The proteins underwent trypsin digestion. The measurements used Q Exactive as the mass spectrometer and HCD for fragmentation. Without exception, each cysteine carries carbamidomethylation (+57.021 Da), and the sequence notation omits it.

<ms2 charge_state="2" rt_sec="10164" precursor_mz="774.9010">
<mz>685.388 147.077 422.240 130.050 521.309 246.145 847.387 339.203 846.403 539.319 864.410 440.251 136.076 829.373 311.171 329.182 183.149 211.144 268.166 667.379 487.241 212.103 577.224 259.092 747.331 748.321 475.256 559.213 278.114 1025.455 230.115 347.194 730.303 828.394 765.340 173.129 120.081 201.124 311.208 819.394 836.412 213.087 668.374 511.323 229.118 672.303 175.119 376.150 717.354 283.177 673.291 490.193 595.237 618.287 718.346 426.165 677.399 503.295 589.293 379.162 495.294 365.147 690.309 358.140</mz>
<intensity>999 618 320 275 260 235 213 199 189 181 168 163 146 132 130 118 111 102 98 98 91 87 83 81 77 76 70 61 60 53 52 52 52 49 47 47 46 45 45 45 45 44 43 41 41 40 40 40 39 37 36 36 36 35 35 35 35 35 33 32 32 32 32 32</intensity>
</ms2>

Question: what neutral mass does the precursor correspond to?
1547.787 Da, obtained as 2 × (m/z − 1.00728).

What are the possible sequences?
1. ETYNSLGVPIGATVQ [near certain, 99%]

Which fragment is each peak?
y(1) 147.077, y(2) 246.145, y(3) 347.194, y(5) 475.256, y(7) 685.388, b(5) 595.237, b(7) 765.340, b(8) 864.410, y(1)-NH3 130.050, y(2)-NH3 229.118, y(3)-H2O 329.182, y(7)-H2O 667.379, b(2)-H2O 213.087, b(3)-H2O 376.150, b(4)-H2O 490.193, b(5)-H2O 577.224, b(6)-H2O 690.309, b(7)-H2O 747.331, b(7)-NH3 748.321, b(8)-H2O 846.403, b(8)-NH3 847.387, a(8) 836.412, int. SL-CO 173.129, int. PI-CO 183.149, int. SL 201.124, int. PI 211.144, int. GAT-H2O 212.103, int. GAT 230.115, int. PIG 268.166, int. YN 278.114, int. PIGA 339.203, int. YNS 365.147, int. TYN 379.162, int. PIGAT 440.251, int. PIGATV 539.319, imm. Y 136.076

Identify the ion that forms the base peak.
The identity of the m/z 685.388 peak is y(7): the last 7 residues (PIGATVQ), charge 1+.

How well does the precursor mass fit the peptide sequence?
theoretical_mz=774.8988; error=+2.8 ppm.